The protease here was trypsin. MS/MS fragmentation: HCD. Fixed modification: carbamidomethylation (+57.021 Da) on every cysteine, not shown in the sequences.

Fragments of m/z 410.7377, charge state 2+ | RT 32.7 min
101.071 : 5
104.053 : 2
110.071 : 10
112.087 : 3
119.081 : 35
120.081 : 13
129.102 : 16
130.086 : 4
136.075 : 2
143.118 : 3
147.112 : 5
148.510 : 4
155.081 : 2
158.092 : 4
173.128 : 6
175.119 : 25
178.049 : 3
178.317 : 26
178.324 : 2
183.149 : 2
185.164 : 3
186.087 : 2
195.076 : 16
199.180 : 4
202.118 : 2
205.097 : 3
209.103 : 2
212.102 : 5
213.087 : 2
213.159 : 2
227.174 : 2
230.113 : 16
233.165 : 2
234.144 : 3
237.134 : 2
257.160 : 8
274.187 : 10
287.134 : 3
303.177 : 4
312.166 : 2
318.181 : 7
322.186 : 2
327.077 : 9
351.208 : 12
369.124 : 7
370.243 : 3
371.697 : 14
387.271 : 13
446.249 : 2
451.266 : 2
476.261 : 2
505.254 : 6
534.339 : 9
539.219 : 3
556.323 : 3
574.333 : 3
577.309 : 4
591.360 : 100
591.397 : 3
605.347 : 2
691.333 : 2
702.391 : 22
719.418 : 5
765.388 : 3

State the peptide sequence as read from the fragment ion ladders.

The precursor at m/z 410.7377, charge 2+, has a neutral mass of 819.461 Da.

y ladder, starting at 19.018 for water plus a proton, read from the C-terminus:
y1 175.119: +156.101 = R
y2 274.187: +99.068 = V
y3 387.271: +113.084 = L/I
y4 534.339: +147.068 = F
y5 591.360: +57.021 = G
y6 719.418: +128.058 = Q
Difference between MH+ and the last y ion: 101.05 = T

b series read N-terminus first; origin at a proton (1.007):
b2 230.113: +229.106 = possibly Q + T (order not shown)
b3 287.134: +57.021 = G

The matched peptide reads TQGFLVR and has a calculated mass of 819.460 Da. The ladders do not distinguish L from I.

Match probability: 99%
What each peak is:
101.071,Q immonium
112.087,R-NH3 immonium
120.081,F immonium
158.092,y1-NH3
175.119,y1
185.164,internal LV-CO
186.087,internal QG
202.118,a2
205.097,internal GF
212.102,b2-H2O
213.087,b2-NH3
213.159,internal LV
230.113,b2
257.160,y2-NH3
274.187,y2
287.134,b3
318.181,internal GFL
370.243,y3-NH3
387.271,y3
534.339,y4
574.333,y5-NH3
591.360,y5
702.391,y6-NH3
719.418,y6